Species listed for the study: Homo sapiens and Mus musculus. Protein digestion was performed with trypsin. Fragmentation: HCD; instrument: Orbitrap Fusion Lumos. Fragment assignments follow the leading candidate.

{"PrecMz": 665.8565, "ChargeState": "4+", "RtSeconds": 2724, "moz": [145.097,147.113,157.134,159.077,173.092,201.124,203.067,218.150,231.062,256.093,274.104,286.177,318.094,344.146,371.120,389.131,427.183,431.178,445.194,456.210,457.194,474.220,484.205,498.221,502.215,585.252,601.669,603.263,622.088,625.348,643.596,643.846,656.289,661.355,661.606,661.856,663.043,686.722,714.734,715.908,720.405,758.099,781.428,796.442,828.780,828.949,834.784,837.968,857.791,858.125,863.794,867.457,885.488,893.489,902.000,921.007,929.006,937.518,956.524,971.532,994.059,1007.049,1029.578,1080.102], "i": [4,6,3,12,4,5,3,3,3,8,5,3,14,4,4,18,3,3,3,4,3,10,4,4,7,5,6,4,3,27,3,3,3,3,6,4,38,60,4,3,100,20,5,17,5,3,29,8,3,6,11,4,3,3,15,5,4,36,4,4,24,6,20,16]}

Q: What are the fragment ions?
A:
147.113  y1
218.150  y2
145.097  y3^2+
715.908  y13^2+
781.428  y14^2+
837.968  y15^2+
902.000  y16^2+
601.669  y16^3+
937.518  y17^2+
625.348  y17^3+
994.059  y18^2+
663.043  y18^3+
1029.578  y19^2+
686.722  y19^3+
1080.102  y20^2+
720.405  y20^3+
758.099  y21^3+
796.442  y22^3+
834.784  y23^3+
863.794  y24^3+
159.077  b2
274.104  b3
389.131  b4
502.215  b5
603.263  b6
201.124  y2-17
893.489  y16-17^2+
929.006  y17-17^2+
256.093  b3-18
371.120  b4-18
484.205  b5-18
585.252  b6-18
656.289  b7-18
474.220  a5
661.355  parent-18^4+
661.606  parent-17^4+
173.092  int(TA)
203.067  int(SD)
231.062  int(DD)
286.177  int(LTA)
318.094  int(SDD)
344.146  int(DDL)
431.178  int(SDDL)
445.194  int(DDLT)
661.856  parent-17^4+ iso1

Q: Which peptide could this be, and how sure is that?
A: ASDDLTALAQIMTIRGSRETIQAAK 99%

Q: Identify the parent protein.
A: Cell division cycle 7-related protein kinase (CDC7, O00311, Homo sapiens), residues 417 to 441; number of other genes with the same peptide: 1.